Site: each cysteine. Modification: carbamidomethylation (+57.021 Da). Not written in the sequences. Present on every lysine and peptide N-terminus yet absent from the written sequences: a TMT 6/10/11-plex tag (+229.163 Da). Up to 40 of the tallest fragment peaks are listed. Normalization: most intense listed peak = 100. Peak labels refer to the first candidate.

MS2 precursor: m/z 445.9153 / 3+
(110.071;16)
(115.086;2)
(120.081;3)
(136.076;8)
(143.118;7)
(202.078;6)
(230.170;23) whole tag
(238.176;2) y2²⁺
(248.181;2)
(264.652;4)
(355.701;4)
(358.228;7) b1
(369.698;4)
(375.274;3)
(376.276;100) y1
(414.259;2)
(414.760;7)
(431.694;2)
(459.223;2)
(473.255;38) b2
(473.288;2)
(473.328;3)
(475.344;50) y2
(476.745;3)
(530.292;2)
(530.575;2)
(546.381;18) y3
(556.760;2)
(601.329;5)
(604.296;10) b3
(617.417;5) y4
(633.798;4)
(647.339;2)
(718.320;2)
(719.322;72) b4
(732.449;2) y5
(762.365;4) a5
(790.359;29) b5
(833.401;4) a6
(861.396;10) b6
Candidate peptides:
* QDMDAAVK: firm
Formula: C51[13C]8H100N12[15N]2O18S; Theoretical neutral mass: 1334.7270 Da; Matched intensity: 79%; Backbone bonds with an ion: 7 of 7; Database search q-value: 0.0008; Neutral mass: 1334.724 Da

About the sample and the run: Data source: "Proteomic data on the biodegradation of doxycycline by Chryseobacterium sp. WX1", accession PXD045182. The sample material stems from Chryseobacterium sp. P567. The sample: strain: WX1; material: cells; time: 24 h; medium: doxycycline degradation medium. Proteins were digested with trypsin. Spectra were acquired by HCD fragmentation; the instrument was Orbitrap Exploris 480.